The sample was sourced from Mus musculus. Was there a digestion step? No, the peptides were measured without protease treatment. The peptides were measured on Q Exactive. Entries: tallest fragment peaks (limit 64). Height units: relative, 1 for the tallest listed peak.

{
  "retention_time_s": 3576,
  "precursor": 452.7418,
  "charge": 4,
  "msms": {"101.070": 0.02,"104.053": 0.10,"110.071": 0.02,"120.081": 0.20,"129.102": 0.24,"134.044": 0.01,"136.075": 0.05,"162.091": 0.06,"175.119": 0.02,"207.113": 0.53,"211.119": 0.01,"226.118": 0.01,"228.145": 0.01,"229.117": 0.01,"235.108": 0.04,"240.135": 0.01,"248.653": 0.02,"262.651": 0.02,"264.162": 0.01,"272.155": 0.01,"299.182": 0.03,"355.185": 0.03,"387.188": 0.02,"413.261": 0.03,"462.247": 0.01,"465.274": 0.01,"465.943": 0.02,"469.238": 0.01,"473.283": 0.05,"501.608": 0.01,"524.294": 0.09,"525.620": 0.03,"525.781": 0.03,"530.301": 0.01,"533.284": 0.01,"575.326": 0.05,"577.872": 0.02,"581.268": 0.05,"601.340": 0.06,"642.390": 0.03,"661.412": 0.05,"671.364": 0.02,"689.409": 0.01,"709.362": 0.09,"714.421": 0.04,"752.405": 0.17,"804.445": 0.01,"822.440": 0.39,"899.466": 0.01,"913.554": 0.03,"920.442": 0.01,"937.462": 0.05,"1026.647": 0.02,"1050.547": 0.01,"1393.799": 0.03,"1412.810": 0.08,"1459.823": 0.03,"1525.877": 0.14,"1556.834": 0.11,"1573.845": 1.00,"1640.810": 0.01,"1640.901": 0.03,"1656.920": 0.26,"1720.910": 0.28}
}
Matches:
1. SFARAPQLDLKRQYD: 0.99
Formula: C80H126N24O24; Monoisotopic mass: 1806.9377 Da; Mass error: +0.2 ppm; Bond coverage: 11 of 14; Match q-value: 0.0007; Protein match: Secretogranin-1 (Chgb, P16014); Protein positions: 588-602; Stretches of unproven order: P6-Q7, R12-Y14
Fragment annotation:
m/z 134.044: y1
m/z 581.268: y4
m/z 709.362: y5
m/z 355.185: y5++
m/z 822.440: y6
m/z 937.462: y7
m/z 469.238: y7++
m/z 1050.547: y8
m/z 525.781: y8++
m/z 501.608: y12+++
m/z 1573.845: y13
m/z 1720.910: y14
m/z 235.108: b2
m/z 462.247: b4
m/z 533.284: b5
m/z 804.445: y6-H2O
m/z 920.442: y7-NH3
m/z 1556.834: y13-NH3
m/z 1656.920: b14-H2O
m/z 207.113: a2
m/z 226.118: int(PQ)
m/z 228.145: int(AR)
m/z 229.117: int(LD)
m/z 299.182: int(ARA)
m/z 413.261: int(KRQ)
m/z 101.070: imm(Q)
m/z 120.081: imm(F)
m/z 136.075: imm(Y)